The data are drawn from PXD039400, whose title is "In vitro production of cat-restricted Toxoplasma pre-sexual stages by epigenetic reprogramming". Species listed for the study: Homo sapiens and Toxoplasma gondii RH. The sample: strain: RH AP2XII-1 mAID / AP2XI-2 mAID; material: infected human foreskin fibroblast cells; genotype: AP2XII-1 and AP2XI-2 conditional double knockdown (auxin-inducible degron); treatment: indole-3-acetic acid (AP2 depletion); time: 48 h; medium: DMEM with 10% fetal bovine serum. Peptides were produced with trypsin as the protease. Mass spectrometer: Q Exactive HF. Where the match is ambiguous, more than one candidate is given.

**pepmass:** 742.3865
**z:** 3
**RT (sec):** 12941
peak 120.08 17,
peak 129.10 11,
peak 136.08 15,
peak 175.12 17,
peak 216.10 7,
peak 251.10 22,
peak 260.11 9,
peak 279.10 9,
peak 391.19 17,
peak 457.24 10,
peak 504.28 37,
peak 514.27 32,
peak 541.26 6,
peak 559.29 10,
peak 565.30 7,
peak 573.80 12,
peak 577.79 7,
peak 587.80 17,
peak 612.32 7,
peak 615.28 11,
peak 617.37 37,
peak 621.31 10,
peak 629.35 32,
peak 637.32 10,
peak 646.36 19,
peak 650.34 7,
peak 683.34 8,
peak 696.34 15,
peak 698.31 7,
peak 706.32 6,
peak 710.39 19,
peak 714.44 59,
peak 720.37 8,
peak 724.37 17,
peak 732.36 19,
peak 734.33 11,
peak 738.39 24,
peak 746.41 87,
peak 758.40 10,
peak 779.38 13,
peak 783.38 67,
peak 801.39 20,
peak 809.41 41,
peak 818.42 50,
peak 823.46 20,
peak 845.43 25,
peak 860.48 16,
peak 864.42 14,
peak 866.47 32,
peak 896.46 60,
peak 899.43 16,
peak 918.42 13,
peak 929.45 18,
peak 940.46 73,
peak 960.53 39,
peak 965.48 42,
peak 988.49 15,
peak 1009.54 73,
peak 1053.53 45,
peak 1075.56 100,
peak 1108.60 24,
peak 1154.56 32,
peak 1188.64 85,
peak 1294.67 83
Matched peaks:
559.29  y5
696.34  y6 +H
783.38  y7 +S
896.46  y8 +L
1009.54  y9 +L
1108.60  y10 +V
1294.67  y12 +GE
260.11  b2 +MQ
988.49  b9
129.10  y1-H2O
541.26  y5-H2O
746.41  y14-NH3 2+
866.47  y16-H2O 2+
Candidate peptides:
- MQTDLQTLGEVLLSHSSTHK (50%)
- MQTNLQTLGEVLLSHSSTHK selected as M+1 (35%)